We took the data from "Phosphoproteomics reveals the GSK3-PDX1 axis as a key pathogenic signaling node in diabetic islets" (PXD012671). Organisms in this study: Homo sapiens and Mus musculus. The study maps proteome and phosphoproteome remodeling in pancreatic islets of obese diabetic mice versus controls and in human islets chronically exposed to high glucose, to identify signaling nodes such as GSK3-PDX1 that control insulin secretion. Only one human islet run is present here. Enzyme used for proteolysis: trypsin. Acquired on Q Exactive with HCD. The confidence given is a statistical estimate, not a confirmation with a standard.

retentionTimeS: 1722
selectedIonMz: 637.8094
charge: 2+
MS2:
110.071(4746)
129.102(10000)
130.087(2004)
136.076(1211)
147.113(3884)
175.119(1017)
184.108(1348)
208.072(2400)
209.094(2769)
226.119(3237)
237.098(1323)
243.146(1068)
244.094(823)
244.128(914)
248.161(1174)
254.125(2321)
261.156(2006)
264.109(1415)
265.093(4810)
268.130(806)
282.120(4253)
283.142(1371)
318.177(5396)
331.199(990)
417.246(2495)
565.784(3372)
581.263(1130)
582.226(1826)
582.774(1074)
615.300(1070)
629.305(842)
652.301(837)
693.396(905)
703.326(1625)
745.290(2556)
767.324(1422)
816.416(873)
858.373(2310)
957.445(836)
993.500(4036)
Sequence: [Carbamidomethyl]-SHGQDYLVGNK
Match confidence: leaning, 75%
Not ruled out: SH[Carbamidomethyl]GQDYLVGNK - doubtful, 5%; another sequence or form - doubtful, 20%
Same sequence; the site is what is uncertain.
Neutral mass: 1273.604 Da
Ion assignments for the leading candidate: 110.071 imm H | 129.102 y1-H2O | 130.087 y1-NH3 | 136.076 imm Y | 147.113 y1 | 243.146 y2-H2O | 244.094 internal QD | 244.128 y2-NH3 | 254.125 a2 | 261.156 y2 | 264.109 b2-H2O | 282.120 b2 | 318.177 y3 | 417.246 y4 | 565.784 y10++ | 582.226 b5 | 693.396 y6 | 745.290 b6 | 858.373 b7 | 957.445 b8 | 993.500 y9